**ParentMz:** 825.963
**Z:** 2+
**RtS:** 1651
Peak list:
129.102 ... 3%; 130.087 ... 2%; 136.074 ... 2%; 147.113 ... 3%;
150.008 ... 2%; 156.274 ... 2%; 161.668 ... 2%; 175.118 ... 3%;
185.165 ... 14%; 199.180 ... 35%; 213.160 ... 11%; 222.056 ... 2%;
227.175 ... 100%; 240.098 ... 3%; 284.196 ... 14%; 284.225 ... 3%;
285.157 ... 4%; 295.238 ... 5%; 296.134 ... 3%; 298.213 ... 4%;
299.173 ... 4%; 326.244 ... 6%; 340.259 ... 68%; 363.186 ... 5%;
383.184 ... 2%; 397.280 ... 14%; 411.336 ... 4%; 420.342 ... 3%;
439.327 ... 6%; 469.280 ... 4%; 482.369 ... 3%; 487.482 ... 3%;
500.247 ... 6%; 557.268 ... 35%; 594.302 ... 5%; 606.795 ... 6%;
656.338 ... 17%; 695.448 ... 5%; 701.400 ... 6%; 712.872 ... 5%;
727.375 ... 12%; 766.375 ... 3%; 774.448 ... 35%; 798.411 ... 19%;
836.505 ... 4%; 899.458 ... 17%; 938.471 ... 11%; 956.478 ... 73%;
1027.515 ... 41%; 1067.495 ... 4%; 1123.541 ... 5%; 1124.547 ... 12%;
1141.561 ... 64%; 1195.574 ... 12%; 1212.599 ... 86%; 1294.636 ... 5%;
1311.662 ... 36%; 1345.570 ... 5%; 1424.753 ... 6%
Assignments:
ion	m/z
y1	147.113
y3	363.186
y4	500.247
y5	557.268
y6	656.338
y7	727.375
y8	798.411
y9	899.458
y10	956.478
y11	1027.515
y12	1141.561
y13	1212.599
y13++	606.795
y14	1311.662
y15	1424.753
y15++	712.872
b2	227.175
b3	340.259
b4	439.327
b7	695.448
y1-H2O	129.102
y1-NH3	130.087
y10-H2O	938.471
y12-H2O	1123.541
y12-NH3	1124.547
y13-NH3	1195.574
y14-NH3	1294.636
a2	199.180
a4	411.336
internal LV-CO	185.165
internal LV	213.160
internal LVA	284.196
internal VAN	285.157
internal GHT	296.134
internal AAVG	299.173
internal LLV	326.244
internal LLVA	397.280
First choice: LLLVANAGTAAVGHTDK (very strong, 99%)
Modifications: none
Elemental formula: C72H123N21O23
Stretches of unproven order: T15-D16

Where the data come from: Sample species: Homo sapiens. Conditions of this sample: run type: fraction series; strain: Hep3B; material: cells; health: hepatocellular carcinoma; method: Q Exactive, data-dependent LC-MS/MS; fraction: fraction 14. Fragmentation: HCD.